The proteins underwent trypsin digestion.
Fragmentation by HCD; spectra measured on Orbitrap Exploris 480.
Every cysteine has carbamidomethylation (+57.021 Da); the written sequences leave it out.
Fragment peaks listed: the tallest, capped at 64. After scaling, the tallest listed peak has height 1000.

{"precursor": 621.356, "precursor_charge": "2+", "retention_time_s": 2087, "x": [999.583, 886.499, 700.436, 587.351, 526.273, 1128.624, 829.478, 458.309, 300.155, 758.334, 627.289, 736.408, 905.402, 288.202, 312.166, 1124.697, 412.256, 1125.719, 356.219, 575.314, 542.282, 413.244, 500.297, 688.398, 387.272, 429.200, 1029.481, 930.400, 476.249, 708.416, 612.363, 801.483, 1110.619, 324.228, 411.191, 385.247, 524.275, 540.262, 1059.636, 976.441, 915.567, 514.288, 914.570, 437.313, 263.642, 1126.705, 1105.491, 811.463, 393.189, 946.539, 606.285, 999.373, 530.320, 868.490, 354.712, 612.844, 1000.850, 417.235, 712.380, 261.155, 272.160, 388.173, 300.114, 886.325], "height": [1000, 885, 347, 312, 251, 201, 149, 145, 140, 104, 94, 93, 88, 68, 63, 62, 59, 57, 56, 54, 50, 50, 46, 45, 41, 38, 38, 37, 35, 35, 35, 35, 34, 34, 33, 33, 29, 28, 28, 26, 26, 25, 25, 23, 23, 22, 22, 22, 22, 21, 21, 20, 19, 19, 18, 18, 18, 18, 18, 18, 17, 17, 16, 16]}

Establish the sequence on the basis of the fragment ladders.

The neutral mass calculated from the precursor m/z 621.356 and charge 2+ is 1240.697 Da.

Beginning at water plus a proton (19.018), read the y ions from the C-terminus:
y2 288.202: +269.184 = tentatively L/I + R, order unknown
y3 387.272: +99.070 = V
y4 458.309: +71.037 = A
y5 587.351: +129.042 = E
y6 700.436: +113.085 = L/I
y7 829.478: +129.042 = E
y8 886.499: +57.021 = G
y9 999.583: +113.084 = L/I
y10 1128.624: +129.041 = E
Last y -> MH+ (whole peptide): 113.08 = L/I

From a start of one proton (1.007), the b ions read from the N-terminal end:
b? 356.219: +355.212 = a gap of unknown composition
b? 413.244: +57.025 = G
b? 542.282: +129.038 = E

From these steps alone: LELGELEAV(269.184 Da). Each L may be isoleucine.

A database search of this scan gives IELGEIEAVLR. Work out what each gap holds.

269.184 = LR (calculated 269.185)
Calculated mass 1240.703 Da; observed 1240.697 Da.

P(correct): 99%
Fragment annotation: [(288.202, "y2"), (300.155, "internal-ELG"), (356.219, "b3"), (385.247, "a4"), (387.272, "y3"), (413.244, "b4"), (429.200, "internal-ELGE"), (458.309, "y4"), (500.297, "y9(2+)"), (514.288, "a5"), (524.275, "b5-18"), (542.282, "b5"), (587.351, "y5"), (612.844, "precursor-17(2+)"), (700.436, "y6"), (811.463, "y7-18"), (829.478, "y7"), (868.490, "y8-18"), (886.499, "y8"), (999.583, "y9"), (1110.619, "y10-18"), (1128.624, "y10")]
Probably mixed in: LQSTEAQEAFMSFMSR [z=3] - y3 393.189, y4 540.262, y5 627.289, y6 758.334, y7 905.402, y8 976.441